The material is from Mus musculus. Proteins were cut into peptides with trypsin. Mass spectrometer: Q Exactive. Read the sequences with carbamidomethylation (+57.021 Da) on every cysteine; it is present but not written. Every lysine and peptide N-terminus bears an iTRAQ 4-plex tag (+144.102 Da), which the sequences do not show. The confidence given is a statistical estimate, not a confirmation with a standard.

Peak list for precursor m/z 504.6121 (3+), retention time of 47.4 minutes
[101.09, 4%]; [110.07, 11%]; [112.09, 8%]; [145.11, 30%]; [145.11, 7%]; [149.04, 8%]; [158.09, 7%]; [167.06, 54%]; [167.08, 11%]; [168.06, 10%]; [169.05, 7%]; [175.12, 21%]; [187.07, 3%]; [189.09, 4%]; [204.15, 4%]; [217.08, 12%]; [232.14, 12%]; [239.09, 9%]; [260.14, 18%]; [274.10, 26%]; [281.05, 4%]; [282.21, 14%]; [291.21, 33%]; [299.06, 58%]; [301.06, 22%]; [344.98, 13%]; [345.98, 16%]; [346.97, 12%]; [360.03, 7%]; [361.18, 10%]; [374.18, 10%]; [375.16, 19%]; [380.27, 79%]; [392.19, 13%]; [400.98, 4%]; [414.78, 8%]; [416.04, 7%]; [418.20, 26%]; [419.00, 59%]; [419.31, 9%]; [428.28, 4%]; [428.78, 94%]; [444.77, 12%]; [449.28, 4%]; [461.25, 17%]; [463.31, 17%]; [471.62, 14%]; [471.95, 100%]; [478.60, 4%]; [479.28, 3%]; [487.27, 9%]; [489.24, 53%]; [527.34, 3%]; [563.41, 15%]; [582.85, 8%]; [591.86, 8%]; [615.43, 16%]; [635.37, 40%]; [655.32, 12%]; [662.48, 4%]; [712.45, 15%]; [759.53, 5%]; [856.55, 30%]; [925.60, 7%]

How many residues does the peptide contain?
Residue count: 10.

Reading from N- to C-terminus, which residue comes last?
The residue is lysine (K).

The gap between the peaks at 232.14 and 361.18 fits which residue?
That is a gap of 129.04, so it matches glutamate (E) (residue mass 129.04).

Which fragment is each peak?
291.21 is y1; 563.41 is y2; 282.21 is y2^2+; 662.48 is y3; 759.53 is y4; 380.27 is y4^2+; 232.14 is b1; 361.18 is b2; 418.20 is b3; 489.24 is b4; 414.78 is y5-H3PO4^2+; 925.60 is y6-H3PO4; 463.31 is y6-H3PO4^2+; 527.34 is y8-H3PO4^2+; 591.86 is y9-H3PO4^2+; 655.32 is b6-H3PO4; 204.15 is a1; 461.25 is a4; 471.95 is p-H3PO4^3+; 145.11 is tag ion

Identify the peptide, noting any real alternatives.
SEGAPS[+79.9663]PVKK
ID confidence: high
Next best: none in contention

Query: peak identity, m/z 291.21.
m/z 291.21 is labelled y1, which refers to the last residue (K), charge 1+.

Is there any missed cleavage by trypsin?
Total missed: 1 (after K9).